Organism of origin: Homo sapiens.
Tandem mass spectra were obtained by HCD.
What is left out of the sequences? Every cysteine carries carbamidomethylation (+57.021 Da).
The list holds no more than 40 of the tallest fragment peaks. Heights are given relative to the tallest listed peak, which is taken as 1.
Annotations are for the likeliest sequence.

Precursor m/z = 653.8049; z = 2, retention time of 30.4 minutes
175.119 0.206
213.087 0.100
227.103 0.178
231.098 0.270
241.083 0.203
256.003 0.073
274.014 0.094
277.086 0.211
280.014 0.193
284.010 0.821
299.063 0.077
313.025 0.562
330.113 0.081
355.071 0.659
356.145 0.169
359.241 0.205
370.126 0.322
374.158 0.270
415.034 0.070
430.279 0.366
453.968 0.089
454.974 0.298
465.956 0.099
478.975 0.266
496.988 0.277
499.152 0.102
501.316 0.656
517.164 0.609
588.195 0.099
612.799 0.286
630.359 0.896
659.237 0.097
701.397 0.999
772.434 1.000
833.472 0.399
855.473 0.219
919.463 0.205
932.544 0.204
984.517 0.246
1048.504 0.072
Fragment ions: [(175.119, "y1 +R"), (359.241, "y3 +AL"), (430.279, "y4 +A"), (501.316, "y5 +A"), (630.359, "y6 +E"), (701.397, "y7 +A"), (772.434, "y8 +A"), (919.463, "y9 +M(+15.99)"), (1048.504, "y10 +E"), (855.473, "y9-CH4SO"), (984.517, "y10-CH4SO"), (241.083, "b2-H2O"), (370.126, "b3-H2O"), (517.164, "b4-H2O"), (588.195, "b5-H2O"), (659.237, "b6-H2O"), (231.098, "a2"), (277.086, "internal EM(+15.99)")]
ID: EEEM(+15.99)AAEAAALR 99%
Chemical formula: C52H87N15O22S
Monoisotopic mass: 1305.5871 Da
Intensity explained: 56%
Source protein: Bis(5'-adenosyl)-triphosphatase (FHIT, P49789)
Position in protein: 132-143
Species: Homo sapiens
Order not fixed by the main ion series: A10-L11